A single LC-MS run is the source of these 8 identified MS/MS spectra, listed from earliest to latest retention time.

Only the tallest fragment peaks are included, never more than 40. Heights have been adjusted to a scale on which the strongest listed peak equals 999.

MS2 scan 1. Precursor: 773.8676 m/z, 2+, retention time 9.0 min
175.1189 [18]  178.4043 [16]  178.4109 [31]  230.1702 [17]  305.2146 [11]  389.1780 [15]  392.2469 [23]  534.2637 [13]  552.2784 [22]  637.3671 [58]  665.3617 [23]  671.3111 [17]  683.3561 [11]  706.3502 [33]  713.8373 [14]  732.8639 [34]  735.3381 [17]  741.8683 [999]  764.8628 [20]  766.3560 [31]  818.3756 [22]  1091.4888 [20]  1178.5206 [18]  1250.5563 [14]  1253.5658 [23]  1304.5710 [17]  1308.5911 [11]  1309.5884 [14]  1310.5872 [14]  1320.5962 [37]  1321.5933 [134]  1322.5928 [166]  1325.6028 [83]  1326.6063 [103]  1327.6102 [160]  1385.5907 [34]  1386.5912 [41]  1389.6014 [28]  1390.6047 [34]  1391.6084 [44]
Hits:
1) [TMTpro]-SC[Carbamidomethyl]IM[Oxidation]NSGASGSR 0.90
Ions assigned:
175.1189 [18][y1]  178.4043 [16][unassigned]  178.4109 [31][unassigned]  230.1702 [17][unassigned]  305.2146 [11][cleaved tag]  389.1780 [15][y4-17]  392.2469 [23][b1]  534.2637 [13][y6]  552.2784 [22][b2]  637.3671 [58][a3]  665.3617 [23][b3]  671.3111 [17][unassigned]  683.3561 [11][unassigned]  706.3502 [33][unassigned]  713.8373 [14][unassigned]  732.8639 [34][unassigned]  735.3381 [17][y8]  741.8683 [999][parent-64(2+)]  764.8628 [20][parent-18(2+)]  766.3560 [31][unassigned]  818.3756 [22][y9-64]  1091.4888 [20][y11-64]  1178.5206 [18][unassigned]  1250.5563 [14][unassigned]  1253.5658 [23][unassigned]  1304.5710 [17][unassigned]  1308.5911 [11][unassigned]  1309.5884 [14][unassigned]  1310.5872 [14][unassigned]  1320.5962 [37][unassigned]  1321.5933 [134][unassigned]  1322.5928 [166][unassigned]  1325.6028 [83][unassigned]  1326.6063 [103][unassigned]  1327.6102 [160][unassigned]  1385.5907 [34][unassigned]  1386.5912 [41][unassigned]  1389.6014 [28][unassigned]  1390.6047 [34][unassigned]  1391.6084 [44][unassigned]

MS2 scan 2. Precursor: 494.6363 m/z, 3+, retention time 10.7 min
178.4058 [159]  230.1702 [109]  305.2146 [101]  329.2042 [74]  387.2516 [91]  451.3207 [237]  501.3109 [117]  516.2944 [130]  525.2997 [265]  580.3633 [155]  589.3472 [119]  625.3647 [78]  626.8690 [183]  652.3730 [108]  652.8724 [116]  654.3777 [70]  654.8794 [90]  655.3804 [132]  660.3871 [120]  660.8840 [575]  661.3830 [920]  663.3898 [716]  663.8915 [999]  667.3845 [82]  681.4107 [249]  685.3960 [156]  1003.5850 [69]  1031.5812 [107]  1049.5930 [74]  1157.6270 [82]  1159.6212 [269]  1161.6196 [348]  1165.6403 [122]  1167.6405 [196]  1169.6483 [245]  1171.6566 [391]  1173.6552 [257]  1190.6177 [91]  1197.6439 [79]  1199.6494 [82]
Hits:
1) [TMTpro]-RGPSVTEK[TMTpro] 0.90
Ions assigned:
178.4058 [159][unassigned]  230.1702 [109][unassigned]  305.2146 [101][cleaved tag]  329.2042 [74][unassigned]  387.2516 [91][unassigned]  451.3207 [237][y1]  501.3109 [117][b2-17]  516.2944 [130][b7(2+)]  525.2997 [265][unassigned]  580.3633 [155][y2]  589.3472 [119][unassigned]  625.3647 [78][unassigned]  626.8690 [183][unassigned]  652.3730 [108][unassigned]  652.8724 [116][unassigned]  654.3777 [70][unassigned]  654.8794 [90][unassigned]  655.3804 [132][unassigned]  660.3871 [120][unassigned]  660.8840 [575][unassigned]  661.3830 [920][unassigned]  663.3898 [716][unassigned]  663.8915 [999][unassigned]  667.3845 [82][unassigned]  681.4107 [249][y3]  685.3960 [156][b4-17]  1003.5850 [69][a7]  1031.5812 [107][b7]  1049.5930 [74][unassigned]  1157.6270 [82][unassigned]  1159.6212 [269][unassigned]  1161.6196 [348][unassigned]  1165.6403 [122][unassigned]  1167.6405 [196][unassigned]  1169.6483 [245][unassigned]  1171.6566 [391][unassigned]  1173.6552 [257][unassigned]  1190.6177 [91][unassigned]  1197.6439 [79][unassigned]  1199.6494 [82][unassigned]

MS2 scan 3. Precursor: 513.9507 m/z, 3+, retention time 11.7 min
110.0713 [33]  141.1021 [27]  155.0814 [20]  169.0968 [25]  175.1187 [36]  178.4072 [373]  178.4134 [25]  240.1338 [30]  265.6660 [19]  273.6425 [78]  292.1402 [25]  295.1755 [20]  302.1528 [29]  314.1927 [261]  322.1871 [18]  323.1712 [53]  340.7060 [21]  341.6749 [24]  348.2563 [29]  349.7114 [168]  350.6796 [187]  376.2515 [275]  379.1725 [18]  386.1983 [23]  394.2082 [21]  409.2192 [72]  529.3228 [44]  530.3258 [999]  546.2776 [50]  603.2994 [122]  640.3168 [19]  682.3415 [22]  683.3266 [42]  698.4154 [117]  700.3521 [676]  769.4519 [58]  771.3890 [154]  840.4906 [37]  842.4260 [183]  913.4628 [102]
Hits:
1) [TMTpro]-APGPAAAPGHSFR 0.99
Ions assigned:
110.0713 [33][imm. H]  141.1021 [27][internal PA-28]  155.0814 [20][internal PG]  169.0968 [25][internal PA]  175.1187 [36][y1]  178.4072 [373][unassigned]  178.4134 [25][unassigned]  240.1338 [30][internal PAA]  265.6660 [19][unassigned]  273.6425 [78][y4(2+)]  292.1402 [25][internal PGH]  295.1755 [20][unassigned]  302.1528 [29][y5(2+)]  314.1927 [261][unassigned]  322.1871 [18][y2]  323.1712 [53][internal PGPA]  340.7060 [21][unassigned]  341.6749 [24][y6-18(2+)]  348.2563 [29][a1]  349.7114 [168][unassigned]  350.6796 [187][y6(2+)]  376.2515 [275][b1]  379.1725 [18][internal PGHS]  386.1983 [23][y7(2+)]  394.2082 [21][internal PGPAA]  409.2192 [72][y3]  529.3228 [44][unassigned]  530.3258 [999][b3]  546.2776 [50][y4]  603.2994 [122][y5]  640.3168 [19][unassigned]  682.3415 [22][y6-18]  683.3266 [42][y6-17]  698.4154 [117][b5]  700.3521 [676][y6]  769.4519 [58][b6]  771.3890 [154][y7]  840.4906 [37][b7]  842.4260 [183][y8]  913.4628 [102][y9]

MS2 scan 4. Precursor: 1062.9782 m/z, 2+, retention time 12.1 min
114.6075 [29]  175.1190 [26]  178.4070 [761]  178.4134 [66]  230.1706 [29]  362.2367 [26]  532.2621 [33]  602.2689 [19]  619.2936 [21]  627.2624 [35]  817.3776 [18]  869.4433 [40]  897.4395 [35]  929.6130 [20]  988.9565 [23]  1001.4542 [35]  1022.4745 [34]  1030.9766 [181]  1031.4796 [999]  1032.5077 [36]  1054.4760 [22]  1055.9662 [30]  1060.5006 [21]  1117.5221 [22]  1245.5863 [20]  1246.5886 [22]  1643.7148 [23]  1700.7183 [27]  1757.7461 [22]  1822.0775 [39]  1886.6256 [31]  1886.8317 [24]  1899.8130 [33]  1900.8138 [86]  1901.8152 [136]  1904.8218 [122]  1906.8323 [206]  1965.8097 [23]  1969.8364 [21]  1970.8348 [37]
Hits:
1) [TMTpro]-GGGGSGGYYGQGGM[Oxidation]SGGGWR 0.90
Ions assigned:
114.6075 [29][unassigned]  175.1190 [26][y1]  178.4070 [761][unassigned]  178.4134 [66][unassigned]  230.1706 [29][unassigned]  362.2367 [26][b1]  532.2621 [33][y5]  602.2689 [19][y6-17]  619.2936 [21][y6]  627.2624 [35][unassigned]  817.3776 [18][unassigned]  869.4433 [40][a8]  897.4395 [35][b8]  929.6130 [20][unassigned]  988.9565 [23][unassigned]  1001.4542 [35][y11-64]  1022.4745 [34][unassigned]  1030.9766 [181][parent-64(2+)]  1031.4796 [999][unassigned]  1032.5077 [36][a9]  1054.4760 [22][unassigned]  1055.9662 [30][unassigned]  1060.5006 [21][b9]  1117.5221 [22][b10]  1245.5863 [20][b11]  1246.5886 [22][b11 M+1]  1643.7148 [23][unassigned]  1700.7183 [27][unassigned]  1757.7461 [22][unassigned]  1822.0775 [39][unassigned]  1886.6256 [31][unassigned]  1886.8317 [24][b19-64]  1899.8130 [33][unassigned]  1900.8138 [86][unassigned]  1901.8152 [136][unassigned]  1904.8218 [122][unassigned]  1906.8323 [206][unassigned]  1965.8097 [23][unassigned]  1969.8364 [21][unassigned]  1970.8348 [37][unassigned]

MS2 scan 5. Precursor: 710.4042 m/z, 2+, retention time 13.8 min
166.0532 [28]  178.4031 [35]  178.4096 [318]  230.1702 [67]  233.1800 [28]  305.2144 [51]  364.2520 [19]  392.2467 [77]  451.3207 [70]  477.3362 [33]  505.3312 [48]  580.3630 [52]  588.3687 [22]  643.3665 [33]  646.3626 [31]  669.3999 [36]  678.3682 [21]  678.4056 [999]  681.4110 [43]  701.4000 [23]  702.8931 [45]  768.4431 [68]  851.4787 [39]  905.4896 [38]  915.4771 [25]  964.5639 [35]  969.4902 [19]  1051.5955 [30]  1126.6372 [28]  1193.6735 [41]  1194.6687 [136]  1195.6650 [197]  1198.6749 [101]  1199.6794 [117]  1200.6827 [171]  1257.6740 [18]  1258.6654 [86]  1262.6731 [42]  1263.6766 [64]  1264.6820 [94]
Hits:
1) [TMTpro]-SLM[Oxidation]STEK[TMTpro] 0.90
Ions assigned:
166.0532 [28][unassigned]  178.4031 [35][unassigned]  178.4096 [318][unassigned]  230.1702 [67][unassigned]  233.1800 [28][unassigned]  305.2144 [51][cleaved tag]  364.2520 [19][a1]  392.2467 [77][b1]  451.3207 [70][y1]  477.3362 [33][a2]  505.3312 [48][b2]  580.3630 [52][y2]  588.3687 [22][b3-64]  643.3665 [33][unassigned]  646.3626 [31][unassigned]  669.3999 [36][unassigned]  678.3682 [21][unassigned]  678.4056 [999][parent-64(2+)]  681.4110 [43][y3]  701.4000 [23][parent-18(2+)]  702.8931 [45][unassigned]  768.4431 [68][y4]  851.4787 [39][y5-64]  905.4896 [38][b6-64]  915.4771 [25][y5]  964.5639 [35][y6-64]  969.4902 [19][b6]  1051.5955 [30][unassigned]  1126.6372 [28][unassigned]  1193.6735 [41][unassigned]  1194.6687 [136][unassigned]  1195.6650 [197][unassigned]  1198.6749 [101][unassigned]  1199.6794 [117][unassigned]  1200.6827 [171][unassigned]  1257.6740 [18][unassigned]  1258.6654 [86][unassigned]  1262.6731 [42][unassigned]  1263.6766 [64][unassigned]  1264.6820 [94][unassigned]

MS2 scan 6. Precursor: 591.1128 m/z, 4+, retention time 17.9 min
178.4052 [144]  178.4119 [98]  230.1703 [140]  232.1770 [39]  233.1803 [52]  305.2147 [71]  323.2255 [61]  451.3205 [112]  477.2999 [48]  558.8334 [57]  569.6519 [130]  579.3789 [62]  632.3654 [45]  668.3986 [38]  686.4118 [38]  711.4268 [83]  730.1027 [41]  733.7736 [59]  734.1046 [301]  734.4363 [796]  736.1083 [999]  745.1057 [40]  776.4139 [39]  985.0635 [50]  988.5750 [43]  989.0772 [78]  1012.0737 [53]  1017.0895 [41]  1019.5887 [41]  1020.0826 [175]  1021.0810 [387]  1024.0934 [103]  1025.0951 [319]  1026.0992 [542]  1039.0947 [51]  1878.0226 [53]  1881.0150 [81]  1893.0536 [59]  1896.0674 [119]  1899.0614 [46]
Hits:
1) [TMTpro]-SK[TMTpro]EYFSK[TMTpro]QK[TMTpro] 0.90
Ions assigned:
178.4052 [144][unassigned]  178.4119 [98][unassigned]  230.1703 [140][unassigned]  232.1770 [39][unassigned]  233.1803 [52][unassigned]  305.2147 [71][cleaved tag]  323.2255 [61][unassigned]  451.3205 [112][y1]  477.2999 [48][b3(2+)]  558.8334 [57][b4(2+)]  569.6519 [130][unassigned]  579.3789 [62][y2]  632.3654 [45][b5(2+)]  668.3986 [38][unassigned]  686.4118 [38][unassigned]  711.4268 [83][unassigned]  730.1027 [41][unassigned]  733.7736 [59][unassigned]  734.1046 [301][unassigned]  734.4363 [796][unassigned]  736.1083 [999][unassigned]  745.1057 [40][unassigned]  776.4139 [39][unassigned]  985.0635 [50][unassigned]  988.5750 [43][unassigned]  989.0772 [78][unassigned]  1012.0737 [53][unassigned]  1017.0895 [41][unassigned]  1019.5887 [41][unassigned]  1020.0826 [175][unassigned]  1021.0810 [387][unassigned]  1024.0934 [103][unassigned]  1025.0951 [319][unassigned]  1026.0992 [542][unassigned]  1039.0947 [51][unassigned]  1878.0226 [53][unassigned]  1881.0150 [81][unassigned]  1893.0536 [59][unassigned]  1896.0674 [119][unassigned]  1899.0614 [46][unassigned]

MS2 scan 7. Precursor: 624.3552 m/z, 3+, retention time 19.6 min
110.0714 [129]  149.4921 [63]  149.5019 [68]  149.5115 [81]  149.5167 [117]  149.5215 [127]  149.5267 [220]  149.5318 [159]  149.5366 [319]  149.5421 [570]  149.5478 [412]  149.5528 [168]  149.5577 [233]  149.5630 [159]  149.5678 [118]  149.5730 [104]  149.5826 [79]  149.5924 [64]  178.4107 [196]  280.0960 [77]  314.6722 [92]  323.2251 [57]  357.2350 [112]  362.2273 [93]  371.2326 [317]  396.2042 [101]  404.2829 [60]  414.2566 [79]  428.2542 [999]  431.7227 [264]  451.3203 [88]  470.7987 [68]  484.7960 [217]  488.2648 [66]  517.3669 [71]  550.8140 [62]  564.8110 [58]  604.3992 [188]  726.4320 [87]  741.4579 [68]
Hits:
1) [TMTpro]-DHAYALAVSSTK[TMTpro] 0.90
Ions assigned:
110.0714 [129][imm. H]  149.4921 [63][unassigned]  149.5019 [68][unassigned]  149.5115 [81][unassigned]  149.5167 [117][unassigned]  149.5215 [127][unassigned]  149.5267 [220][unassigned]  149.5318 [159][unassigned]  149.5366 [319][unassigned]  149.5421 [570][unassigned]  149.5478 [412][unassigned]  149.5528 [168][unassigned]  149.5577 [233][unassigned]  149.5630 [159][unassigned]  149.5678 [118][unassigned]  149.5730 [104][unassigned]  149.5826 [79][unassigned]  149.5924 [64][unassigned]  178.4107 [196][unassigned]  280.0960 [77][unassigned]  314.6722 [92][b3(2+)]  323.2251 [57][unassigned]  357.2350 [112][unassigned]  362.2273 [93][unassigned]  371.2326 [317][unassigned]  396.2042 [101][b4(2+)]  404.2829 [60][unassigned]  414.2566 [79][unassigned]  428.2542 [999][unassigned]  431.7227 [264][b5(2+)]  451.3203 [88][y1]  470.7987 [68][unassigned]  484.7960 [217][unassigned]  488.2648 [66][b6(2+)]  517.3669 [71][unassigned]  550.8140 [62][unassigned]  564.8110 [58][unassigned]  604.3992 [188][unassigned]  726.4320 [87][y4]  741.4579 [68][unassigned]

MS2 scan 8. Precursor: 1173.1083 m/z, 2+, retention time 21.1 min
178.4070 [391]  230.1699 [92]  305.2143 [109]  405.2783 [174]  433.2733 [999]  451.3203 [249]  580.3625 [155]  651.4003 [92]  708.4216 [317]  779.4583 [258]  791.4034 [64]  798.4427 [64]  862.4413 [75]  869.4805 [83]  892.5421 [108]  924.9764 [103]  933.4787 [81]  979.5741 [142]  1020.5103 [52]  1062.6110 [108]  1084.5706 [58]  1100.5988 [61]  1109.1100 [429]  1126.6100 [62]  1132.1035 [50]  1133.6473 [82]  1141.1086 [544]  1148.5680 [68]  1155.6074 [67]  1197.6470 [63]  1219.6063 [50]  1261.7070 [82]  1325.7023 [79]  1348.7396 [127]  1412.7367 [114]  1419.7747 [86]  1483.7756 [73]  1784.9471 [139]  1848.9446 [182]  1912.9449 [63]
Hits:
1) [TMTpro]-QPM[Oxidation]NAASGAAM[Oxidation]SLAGAEK[TMTpro] 0.99
Ions assigned:
178.4070 [391][unassigned]  230.1699 [92][unassigned]  305.2143 [109][cleaved tag]  405.2783 [174][a1]  433.2733 [999][b1]  451.3203 [249][y1]  580.3625 [155][y2]  651.4003 [92][y3]  708.4216 [317][y4]  779.4583 [258][y5]  791.4034 [64][b4]  798.4427 [64][b5-64]  862.4413 [75][b5]  869.4805 [83][b6-64]  892.5421 [108][y6]  924.9764 [103][unassigned]  933.4787 [81][b6]  979.5741 [142][y7]  1020.5103 [52][b7]  1062.6110 [108][y8-64]  1084.5706 [58][b9-64]  1100.5988 [61][unassigned]  1109.1100 [429][unassigned]  1126.6100 [62][y8]  1132.1035 [50][unassigned]  1133.6473 [82][y9-64]  1141.1086 [544][parent-64(2+)]  1148.5680 [68][b9]  1155.6074 [67][b10-64]  1197.6470 [63][y9]  1219.6063 [50][b10]  1261.7070 [82][y11-64]  1325.7023 [79][y11]  1348.7396 [127][y12-64]  1412.7367 [114][y12]  1419.7747 [86][y13-64]  1483.7756 [73][y13]  1784.9471 [139][unassigned]  1848.9446 [182][y17-64]  1912.9449 [63][y17]

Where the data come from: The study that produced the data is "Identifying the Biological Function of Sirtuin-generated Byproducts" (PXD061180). Organism(s): Homo sapiens. Sample conditions: strain: HCT116; material: cell lysate; extract: soluble fraction after 48-58 °C heat gradient; multiplexed treatments: water control, O-acetyl-ADP-ribose, ADP-ribose, nicotinamide, NAD, AMP (1 mM each). Cleavage enzyme: trypsin. MS instrument: Orbitrap Fusion Lumos | fragmentation: HCD.